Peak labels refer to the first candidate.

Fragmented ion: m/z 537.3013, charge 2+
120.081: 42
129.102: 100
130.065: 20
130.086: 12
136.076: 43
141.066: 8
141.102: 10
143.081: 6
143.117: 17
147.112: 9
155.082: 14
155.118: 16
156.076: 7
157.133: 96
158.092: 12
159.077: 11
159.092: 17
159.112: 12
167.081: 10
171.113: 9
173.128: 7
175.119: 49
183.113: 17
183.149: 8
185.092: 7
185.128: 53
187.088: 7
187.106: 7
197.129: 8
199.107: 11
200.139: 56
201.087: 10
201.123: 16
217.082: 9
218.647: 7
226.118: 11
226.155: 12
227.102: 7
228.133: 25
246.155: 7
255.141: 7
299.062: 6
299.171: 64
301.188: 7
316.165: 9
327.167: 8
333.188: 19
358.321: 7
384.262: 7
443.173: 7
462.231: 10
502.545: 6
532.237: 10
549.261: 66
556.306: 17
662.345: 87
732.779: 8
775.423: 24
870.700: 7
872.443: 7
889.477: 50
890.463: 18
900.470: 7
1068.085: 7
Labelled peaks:
- internal SA-H2O, 141.066
- a2, 157.133
- y1-NH3, 158.092
- internal SA, 159.077
- internal IS-CO, 173.128
- y1, 175.119
- internal IS-H2O, 183.113
- b2, 185.128
- internal IN-CO, 200.139
- internal IS, 201.123
- internal SE, 217.082
- internal IN, 228.133
- y2, 246.155
- b3, 299.171
- y3-NH3, 316.165
- y3, 333.188
- y4, 462.231
- y5-NH3, 532.237
- y5, 549.261
- y6, 662.345
- y7, 775.423
- y8-NH3, 872.443
- y8, 889.477
Suggested sequence: AINIISESAR 0.99
Modifications: none | Molecular formula: C45H80N14O16 | Monoisotopic mass: 1072.5877 Da | Mass error: +0.3 ppm | Matched intensity: 56% | Backbone bonds with an ion: 8 of 9 | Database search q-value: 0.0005 | Termini: one end was not made by the enzyme | Stretches of unproven order: A1-I2

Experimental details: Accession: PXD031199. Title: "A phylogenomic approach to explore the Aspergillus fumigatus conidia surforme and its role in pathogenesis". Recorded for this sample: material: conidial surface peptides (trypsin shaving); medium: potato dextrose agar. Digest: trypsin. Data were collected on Q Exactive HF.